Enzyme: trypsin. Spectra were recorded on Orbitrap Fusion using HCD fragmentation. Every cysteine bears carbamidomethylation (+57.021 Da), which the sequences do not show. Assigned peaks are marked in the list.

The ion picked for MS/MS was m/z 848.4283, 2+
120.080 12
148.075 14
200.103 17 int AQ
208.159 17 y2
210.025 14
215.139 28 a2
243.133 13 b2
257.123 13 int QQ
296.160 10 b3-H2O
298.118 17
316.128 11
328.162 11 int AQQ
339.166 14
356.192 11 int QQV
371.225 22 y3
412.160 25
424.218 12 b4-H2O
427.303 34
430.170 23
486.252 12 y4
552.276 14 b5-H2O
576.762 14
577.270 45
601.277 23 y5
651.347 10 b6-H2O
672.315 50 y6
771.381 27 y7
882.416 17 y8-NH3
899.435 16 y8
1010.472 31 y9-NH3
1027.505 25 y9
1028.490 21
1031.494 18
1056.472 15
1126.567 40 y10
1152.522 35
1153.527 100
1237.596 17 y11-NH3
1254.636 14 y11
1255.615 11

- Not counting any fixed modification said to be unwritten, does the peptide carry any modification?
  Yes, the peptide bears a SILAC label on K15.

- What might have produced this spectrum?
  ELAQQVQQVADDYGK(+4), 99%

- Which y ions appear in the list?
  y2, y3, y4, y5, y6, y7, y8, y9, y10 and y11.

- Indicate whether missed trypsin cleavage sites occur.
  Zero missed sites.

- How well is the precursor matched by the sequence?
  Calculation gives m/z 848.4279, hence an error of +0.4 ppm.

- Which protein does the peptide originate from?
  Probable ATP-dependent RNA helicase DDX17 (DDX17, Q92841), residues 255 to 269.